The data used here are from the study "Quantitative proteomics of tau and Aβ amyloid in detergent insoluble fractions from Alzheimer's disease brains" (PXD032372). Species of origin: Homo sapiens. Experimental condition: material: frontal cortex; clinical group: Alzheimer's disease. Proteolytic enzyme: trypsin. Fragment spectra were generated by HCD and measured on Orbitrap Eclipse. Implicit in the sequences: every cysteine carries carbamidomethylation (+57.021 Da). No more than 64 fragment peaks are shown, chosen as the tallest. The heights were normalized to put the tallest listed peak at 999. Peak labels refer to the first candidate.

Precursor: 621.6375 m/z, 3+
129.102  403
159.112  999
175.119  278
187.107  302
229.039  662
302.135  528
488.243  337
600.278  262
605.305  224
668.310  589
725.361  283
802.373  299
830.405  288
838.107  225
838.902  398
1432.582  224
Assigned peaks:
m/z 175.12: y1 +R
m/z 488.24: y4 +PSE
m/z 802.37: y7 +GQE
m/z 668.31: y12++
m/z 838.90: y15++ +DLL
m/z 187.11: b2 +SV
m/z 302.14: b3 +D
m/z 159.11: a2
Best match: SVDLLHASHTGQEPSER [strong, 90%]
Mods: none
Formula: C77H123N25O29
Calculated mass: 1861.8919 Da
Bond coverage: 6 of 16
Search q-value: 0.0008
Protein: Ankyrin repeat and sterile alpha motif domain-containing protein 1B (ANKS1B, Q7Z6G8)
Observed mass: 1861.891 Da